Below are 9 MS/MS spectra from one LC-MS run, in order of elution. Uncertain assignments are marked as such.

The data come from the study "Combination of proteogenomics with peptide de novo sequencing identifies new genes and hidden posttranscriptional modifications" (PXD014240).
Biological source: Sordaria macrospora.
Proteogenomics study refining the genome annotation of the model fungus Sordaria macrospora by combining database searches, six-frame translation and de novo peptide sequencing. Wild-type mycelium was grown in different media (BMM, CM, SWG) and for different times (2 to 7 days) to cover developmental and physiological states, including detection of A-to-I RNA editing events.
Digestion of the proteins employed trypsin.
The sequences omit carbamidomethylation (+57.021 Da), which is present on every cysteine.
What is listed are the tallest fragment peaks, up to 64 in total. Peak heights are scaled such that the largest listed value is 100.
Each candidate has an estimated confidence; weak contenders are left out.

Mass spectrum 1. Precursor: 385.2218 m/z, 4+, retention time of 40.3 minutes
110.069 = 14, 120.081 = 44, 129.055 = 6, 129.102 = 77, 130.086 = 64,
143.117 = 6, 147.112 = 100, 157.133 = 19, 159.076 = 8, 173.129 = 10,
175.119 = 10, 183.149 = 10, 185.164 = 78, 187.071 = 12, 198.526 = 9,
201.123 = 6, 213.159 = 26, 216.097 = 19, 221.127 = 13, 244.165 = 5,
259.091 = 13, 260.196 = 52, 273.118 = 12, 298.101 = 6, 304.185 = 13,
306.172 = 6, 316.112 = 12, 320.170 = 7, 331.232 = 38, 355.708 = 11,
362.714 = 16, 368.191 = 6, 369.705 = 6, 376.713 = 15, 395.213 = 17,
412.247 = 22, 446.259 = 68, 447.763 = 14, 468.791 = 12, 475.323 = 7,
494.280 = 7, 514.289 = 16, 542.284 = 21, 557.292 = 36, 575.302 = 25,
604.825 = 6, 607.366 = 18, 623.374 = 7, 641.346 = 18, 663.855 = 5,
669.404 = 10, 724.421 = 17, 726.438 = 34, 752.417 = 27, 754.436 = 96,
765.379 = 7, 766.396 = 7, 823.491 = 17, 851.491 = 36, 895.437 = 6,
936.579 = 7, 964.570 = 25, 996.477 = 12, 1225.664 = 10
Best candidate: NTGLLEQLGHSLKK (0.65)
Explained peaks:
110.069 → H immonium
129.102 → y1-H2O
130.086 → y1-NH3
147.112 → y1
216.097 → b2
273.118 → b3
304.185 → y8^3
368.191 → b4-H2O
475.323 → y4
669.404 → y6
Likely interfering peptide: LVTHRFPLEDALK/4 at m/z 385.47, with b2 213.159, y2 260.196, y3 331.232, y4 446.259, y5 575.302, b5 607.366, b6 754.436, b7 851.491, b8 964.570, y10 1225.664

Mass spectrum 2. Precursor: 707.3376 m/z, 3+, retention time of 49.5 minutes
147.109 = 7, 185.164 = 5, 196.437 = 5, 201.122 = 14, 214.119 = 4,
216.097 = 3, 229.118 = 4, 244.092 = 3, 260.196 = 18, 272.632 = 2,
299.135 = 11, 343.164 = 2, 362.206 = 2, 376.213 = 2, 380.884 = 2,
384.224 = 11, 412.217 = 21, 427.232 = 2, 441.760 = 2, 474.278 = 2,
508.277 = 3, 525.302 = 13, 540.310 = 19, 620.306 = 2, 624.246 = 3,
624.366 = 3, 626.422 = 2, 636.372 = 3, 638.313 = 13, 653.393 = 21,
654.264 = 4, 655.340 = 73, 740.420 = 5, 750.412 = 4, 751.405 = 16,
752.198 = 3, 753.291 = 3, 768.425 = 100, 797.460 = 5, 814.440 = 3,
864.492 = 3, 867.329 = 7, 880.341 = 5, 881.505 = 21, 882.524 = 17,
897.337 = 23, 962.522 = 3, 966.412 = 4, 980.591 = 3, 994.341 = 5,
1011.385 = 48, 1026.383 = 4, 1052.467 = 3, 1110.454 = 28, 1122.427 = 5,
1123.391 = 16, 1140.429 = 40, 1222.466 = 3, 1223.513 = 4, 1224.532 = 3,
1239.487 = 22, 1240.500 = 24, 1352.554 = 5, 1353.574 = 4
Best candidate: unassigned

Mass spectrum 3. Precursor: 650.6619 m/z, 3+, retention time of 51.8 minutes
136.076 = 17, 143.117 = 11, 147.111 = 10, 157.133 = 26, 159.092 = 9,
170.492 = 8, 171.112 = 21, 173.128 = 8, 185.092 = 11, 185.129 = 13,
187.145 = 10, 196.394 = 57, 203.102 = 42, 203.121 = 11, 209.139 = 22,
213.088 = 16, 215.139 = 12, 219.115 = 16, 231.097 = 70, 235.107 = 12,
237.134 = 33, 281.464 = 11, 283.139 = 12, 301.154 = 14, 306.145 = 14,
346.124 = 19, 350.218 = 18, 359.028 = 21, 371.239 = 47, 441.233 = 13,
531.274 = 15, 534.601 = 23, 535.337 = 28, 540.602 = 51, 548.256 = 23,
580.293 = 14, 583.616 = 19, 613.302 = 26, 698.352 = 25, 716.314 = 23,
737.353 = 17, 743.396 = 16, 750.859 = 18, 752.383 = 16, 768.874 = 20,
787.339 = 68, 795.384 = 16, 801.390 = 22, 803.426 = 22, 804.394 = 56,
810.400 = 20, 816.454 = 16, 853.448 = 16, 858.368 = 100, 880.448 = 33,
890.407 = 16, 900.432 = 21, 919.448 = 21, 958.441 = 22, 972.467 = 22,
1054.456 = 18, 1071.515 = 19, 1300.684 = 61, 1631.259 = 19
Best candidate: no peptide assigned

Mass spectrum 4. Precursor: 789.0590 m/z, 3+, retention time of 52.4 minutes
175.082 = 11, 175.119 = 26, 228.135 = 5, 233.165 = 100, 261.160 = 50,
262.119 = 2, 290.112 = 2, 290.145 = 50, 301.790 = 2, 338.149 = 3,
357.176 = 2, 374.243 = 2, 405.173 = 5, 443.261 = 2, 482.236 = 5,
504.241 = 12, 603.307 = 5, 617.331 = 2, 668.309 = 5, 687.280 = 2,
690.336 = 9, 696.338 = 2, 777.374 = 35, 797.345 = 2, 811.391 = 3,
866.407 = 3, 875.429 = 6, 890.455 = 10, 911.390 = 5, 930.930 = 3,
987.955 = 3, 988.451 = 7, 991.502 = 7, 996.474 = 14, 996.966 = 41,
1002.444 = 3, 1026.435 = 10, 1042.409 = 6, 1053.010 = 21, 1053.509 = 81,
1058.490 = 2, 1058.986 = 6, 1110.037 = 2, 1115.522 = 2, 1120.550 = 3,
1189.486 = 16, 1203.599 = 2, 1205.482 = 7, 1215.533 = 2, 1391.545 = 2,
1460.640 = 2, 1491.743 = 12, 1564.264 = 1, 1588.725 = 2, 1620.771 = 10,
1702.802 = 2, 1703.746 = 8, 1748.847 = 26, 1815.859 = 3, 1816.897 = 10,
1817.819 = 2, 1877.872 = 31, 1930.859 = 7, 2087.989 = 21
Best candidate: unassigned

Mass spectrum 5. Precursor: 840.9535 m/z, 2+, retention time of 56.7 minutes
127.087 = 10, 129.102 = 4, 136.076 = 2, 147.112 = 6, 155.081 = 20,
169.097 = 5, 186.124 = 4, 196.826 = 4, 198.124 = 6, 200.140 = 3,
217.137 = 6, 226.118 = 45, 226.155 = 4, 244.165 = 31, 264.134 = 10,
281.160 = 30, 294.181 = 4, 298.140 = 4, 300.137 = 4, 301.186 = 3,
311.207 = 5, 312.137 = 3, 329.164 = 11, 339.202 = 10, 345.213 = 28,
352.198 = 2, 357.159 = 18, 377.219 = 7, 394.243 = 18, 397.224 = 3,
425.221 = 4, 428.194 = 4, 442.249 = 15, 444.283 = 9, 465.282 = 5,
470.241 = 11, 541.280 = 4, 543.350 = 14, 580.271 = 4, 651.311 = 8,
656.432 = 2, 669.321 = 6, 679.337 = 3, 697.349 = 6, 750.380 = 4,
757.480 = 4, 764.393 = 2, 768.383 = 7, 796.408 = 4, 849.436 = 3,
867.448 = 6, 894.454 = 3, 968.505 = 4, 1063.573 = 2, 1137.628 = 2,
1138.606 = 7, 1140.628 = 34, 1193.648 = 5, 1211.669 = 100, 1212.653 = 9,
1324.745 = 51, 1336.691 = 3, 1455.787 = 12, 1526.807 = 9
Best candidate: not identified

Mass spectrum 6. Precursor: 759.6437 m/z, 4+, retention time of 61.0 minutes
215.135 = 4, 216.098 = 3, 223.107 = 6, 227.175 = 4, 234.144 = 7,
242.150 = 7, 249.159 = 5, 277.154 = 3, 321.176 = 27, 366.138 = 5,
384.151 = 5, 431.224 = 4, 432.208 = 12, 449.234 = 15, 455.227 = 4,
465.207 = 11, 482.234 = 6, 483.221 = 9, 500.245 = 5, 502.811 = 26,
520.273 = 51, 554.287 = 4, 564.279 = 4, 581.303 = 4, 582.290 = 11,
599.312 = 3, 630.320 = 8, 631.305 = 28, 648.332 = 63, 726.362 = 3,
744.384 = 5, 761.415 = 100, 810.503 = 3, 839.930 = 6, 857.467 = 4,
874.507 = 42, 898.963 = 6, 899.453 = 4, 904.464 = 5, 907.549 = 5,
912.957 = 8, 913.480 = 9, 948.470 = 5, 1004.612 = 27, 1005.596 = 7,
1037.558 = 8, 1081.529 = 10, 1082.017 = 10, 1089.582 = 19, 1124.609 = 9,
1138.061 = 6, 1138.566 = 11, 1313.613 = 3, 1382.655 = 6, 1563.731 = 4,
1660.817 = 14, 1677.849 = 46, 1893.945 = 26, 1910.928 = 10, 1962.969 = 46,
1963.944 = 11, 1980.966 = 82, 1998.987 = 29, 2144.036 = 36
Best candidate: no reliable match

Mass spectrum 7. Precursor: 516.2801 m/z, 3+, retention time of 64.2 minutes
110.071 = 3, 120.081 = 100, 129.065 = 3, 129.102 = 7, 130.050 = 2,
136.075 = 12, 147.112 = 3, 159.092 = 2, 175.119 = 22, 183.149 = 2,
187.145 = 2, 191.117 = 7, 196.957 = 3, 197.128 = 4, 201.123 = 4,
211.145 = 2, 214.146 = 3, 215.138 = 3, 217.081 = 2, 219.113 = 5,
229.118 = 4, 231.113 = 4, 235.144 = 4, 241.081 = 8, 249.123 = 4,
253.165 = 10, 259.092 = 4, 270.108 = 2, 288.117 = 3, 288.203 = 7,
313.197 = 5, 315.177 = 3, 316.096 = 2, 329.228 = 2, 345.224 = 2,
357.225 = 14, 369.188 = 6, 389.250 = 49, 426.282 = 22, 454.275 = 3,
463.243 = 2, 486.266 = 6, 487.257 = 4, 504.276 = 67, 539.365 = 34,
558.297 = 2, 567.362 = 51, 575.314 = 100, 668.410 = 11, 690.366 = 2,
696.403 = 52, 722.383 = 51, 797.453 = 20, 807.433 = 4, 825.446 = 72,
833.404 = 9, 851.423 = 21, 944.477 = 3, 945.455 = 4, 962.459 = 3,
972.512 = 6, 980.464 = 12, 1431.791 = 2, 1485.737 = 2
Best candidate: not identified

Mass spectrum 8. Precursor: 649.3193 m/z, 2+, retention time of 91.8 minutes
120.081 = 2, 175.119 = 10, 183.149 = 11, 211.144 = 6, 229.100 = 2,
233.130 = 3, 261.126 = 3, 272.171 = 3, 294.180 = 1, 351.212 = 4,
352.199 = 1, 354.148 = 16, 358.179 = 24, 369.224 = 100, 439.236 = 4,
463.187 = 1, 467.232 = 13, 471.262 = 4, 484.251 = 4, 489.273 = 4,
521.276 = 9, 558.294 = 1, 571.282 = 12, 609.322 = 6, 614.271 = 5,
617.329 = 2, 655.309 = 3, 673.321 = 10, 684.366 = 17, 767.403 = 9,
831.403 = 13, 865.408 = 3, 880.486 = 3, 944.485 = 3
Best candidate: unidentified

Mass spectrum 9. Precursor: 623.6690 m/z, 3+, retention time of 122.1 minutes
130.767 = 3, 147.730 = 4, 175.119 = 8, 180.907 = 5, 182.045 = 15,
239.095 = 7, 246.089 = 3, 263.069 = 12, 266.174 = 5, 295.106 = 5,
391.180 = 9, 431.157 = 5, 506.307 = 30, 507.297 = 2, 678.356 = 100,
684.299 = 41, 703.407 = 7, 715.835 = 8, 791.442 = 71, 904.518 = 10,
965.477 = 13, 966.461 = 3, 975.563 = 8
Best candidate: no peptide assigned